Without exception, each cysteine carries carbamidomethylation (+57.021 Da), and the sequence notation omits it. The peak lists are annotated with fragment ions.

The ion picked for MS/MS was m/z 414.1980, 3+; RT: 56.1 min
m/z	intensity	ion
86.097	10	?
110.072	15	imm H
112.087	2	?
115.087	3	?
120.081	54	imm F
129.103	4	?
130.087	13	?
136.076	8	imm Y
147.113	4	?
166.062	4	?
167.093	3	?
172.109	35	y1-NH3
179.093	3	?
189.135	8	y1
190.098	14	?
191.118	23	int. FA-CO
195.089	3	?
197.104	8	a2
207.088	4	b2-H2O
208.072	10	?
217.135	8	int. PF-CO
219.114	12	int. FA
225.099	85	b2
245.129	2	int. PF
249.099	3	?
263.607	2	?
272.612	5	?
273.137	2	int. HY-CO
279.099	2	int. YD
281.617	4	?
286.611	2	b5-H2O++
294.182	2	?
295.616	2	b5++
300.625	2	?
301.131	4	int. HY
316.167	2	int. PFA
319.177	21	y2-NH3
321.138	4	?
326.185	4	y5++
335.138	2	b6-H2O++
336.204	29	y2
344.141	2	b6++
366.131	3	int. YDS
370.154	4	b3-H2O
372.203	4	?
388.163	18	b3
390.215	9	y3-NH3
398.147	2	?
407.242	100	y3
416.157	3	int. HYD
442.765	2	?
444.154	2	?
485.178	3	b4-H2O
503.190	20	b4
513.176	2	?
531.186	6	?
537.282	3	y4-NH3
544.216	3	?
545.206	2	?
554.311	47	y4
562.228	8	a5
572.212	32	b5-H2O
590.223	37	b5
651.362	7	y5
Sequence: SHYDSPFAFR(me) (90%)
Theoretical neutral mass: 1239.5673 Da
Explained intensity: 84%
Bonds covered: 8 of 9
From protein: Hydrazine synthase subunit alpha (kuste2861, Q1Q0T2)

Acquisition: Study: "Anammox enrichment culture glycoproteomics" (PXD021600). Species listed for the study: Candidatus Kuenenia stuttgartensis and Candidatus Brocadia sapporoensis. Sample conditions: material: enrichment culture biomass. Proteins were cut into peptides with trypsin. Mass spectrometer: Q Exactive. Fragmentation method: HCD.